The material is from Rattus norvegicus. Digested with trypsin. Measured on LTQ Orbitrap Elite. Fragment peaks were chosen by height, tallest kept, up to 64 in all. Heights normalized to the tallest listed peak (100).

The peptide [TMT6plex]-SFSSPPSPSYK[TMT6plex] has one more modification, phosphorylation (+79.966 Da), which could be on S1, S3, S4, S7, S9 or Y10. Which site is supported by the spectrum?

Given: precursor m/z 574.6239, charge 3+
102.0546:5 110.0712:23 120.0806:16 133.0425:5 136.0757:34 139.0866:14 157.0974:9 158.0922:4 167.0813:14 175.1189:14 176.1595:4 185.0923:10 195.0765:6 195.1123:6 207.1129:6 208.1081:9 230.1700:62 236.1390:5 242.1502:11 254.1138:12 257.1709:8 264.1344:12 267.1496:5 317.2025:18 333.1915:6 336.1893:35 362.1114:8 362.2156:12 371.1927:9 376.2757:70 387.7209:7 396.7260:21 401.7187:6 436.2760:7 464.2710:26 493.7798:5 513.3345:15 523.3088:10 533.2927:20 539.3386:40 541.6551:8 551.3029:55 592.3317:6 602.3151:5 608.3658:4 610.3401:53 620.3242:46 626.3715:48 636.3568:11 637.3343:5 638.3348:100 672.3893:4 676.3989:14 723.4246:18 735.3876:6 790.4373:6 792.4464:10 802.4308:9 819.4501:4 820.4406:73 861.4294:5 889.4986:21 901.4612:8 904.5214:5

The fragment evidence, y4^2+ at 362.2156, y3 at 626.3715 and y4 at 723.4246, agrees with S7 but not with S9. Take b4 at 638.3348 and b5 at 735.3876: this evidence fits S7 and not S4. Looking at y2 at 539.3386, y3 at 626.3715 and y4 at 723.4246, the match is with S7, not with Y10. Site = S7; peptide = [TMT6plex]-SFSSPPS[Phospho]PSYK[TMT6plex].

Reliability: confident
Assignments: {"imm F": 120.0806, "imm Y": 136.0757, "int. SP-CO": 157.0974, "int. SP-H2O": 167.0813, "int. SP": 185.0923, "int. PP": 195.1123, "intact tag": 230.1700, "b1": 317.2025, "int. PPS[Phospho]": 362.1114, "y4^2+": 362.2156, "y1": 376.2757, "y5-H3PO4^2+": 396.7260, "a2": 436.2760, "b2": 464.2710, "y7-H3PO4^2+": 493.7798, "a3": 523.3088, "b3-H2O": 533.2927, "y2": 539.3386, "b3": 551.3029, "y3-H2O": 608.3658, "a4": 610.3401, "b4-H2O": 620.3242, "y3": 626.3715, "b4": 638.3348, "y4": 723.4246, "b5": 735.3876, "y5-H3PO4": 792.4464, "p^2+": 861.4294, "y6-H3PO4": 889.4986, "b7-H3PO4": 901.4612}